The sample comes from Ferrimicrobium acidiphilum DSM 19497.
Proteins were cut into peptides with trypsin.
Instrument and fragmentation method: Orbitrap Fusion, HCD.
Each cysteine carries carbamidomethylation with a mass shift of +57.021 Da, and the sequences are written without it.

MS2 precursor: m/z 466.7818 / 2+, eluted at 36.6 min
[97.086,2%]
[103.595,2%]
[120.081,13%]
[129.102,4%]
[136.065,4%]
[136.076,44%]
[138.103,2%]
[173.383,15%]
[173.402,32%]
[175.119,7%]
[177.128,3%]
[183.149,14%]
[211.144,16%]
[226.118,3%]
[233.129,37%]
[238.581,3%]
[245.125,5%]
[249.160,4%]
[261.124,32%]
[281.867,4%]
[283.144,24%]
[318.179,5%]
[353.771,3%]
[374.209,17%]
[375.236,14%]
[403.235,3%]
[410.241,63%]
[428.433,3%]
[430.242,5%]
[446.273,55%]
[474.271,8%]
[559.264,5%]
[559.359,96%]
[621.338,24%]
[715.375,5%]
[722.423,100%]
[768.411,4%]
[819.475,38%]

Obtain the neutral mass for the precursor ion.
931.549 Da; that is (m/z − 1.00728) times 2.

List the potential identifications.
LPYLALSR, 99%

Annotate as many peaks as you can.
136.076 Y immonium, 175.119 y1, 183.149 a2, 211.144 b2, 233.129 int(PY-CO), 245.125 y2-NH3, 261.124 int(PY), 374.209 b3, 375.236 y3, 410.241 y7²⁺, 446.273 y4, 559.359 y5, 722.423 y6, 819.475 y7

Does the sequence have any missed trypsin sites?
None were missed.